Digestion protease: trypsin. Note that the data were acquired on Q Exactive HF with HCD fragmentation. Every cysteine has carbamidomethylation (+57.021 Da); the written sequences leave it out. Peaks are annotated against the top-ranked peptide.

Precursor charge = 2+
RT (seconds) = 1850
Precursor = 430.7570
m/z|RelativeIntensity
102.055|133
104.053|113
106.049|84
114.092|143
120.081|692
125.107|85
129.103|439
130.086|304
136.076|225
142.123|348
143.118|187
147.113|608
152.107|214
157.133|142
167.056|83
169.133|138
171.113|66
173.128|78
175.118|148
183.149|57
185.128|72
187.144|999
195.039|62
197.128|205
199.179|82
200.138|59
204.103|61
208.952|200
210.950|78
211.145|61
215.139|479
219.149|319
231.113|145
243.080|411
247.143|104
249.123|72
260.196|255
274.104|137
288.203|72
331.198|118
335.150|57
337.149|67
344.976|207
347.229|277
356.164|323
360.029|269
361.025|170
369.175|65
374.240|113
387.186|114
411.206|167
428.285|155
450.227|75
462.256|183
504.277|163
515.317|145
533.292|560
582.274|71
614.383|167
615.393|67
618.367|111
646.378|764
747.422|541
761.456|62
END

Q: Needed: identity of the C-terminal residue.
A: Lysine, i.e. K.

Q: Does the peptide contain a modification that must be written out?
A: No, nothing to report.

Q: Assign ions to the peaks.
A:
y1: 147.113
y2: 260.196
y3: 347.229
y4: 462.256
y5: 533.292
y6: 646.378
y7: 747.422
b2: 215.139
y1-H2O: 129.103
y1-NH3: 130.086
b2-H2O: 197.128
a2: 187.144
internal ADS: 274.104
internal IADS: 387.186

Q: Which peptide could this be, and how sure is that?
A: LTIADSLK (prob. 99%)

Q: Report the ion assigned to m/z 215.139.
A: You are looking at b2 at m/z 215.139, which corresponds to the first 2 residues (LT), charge 1+.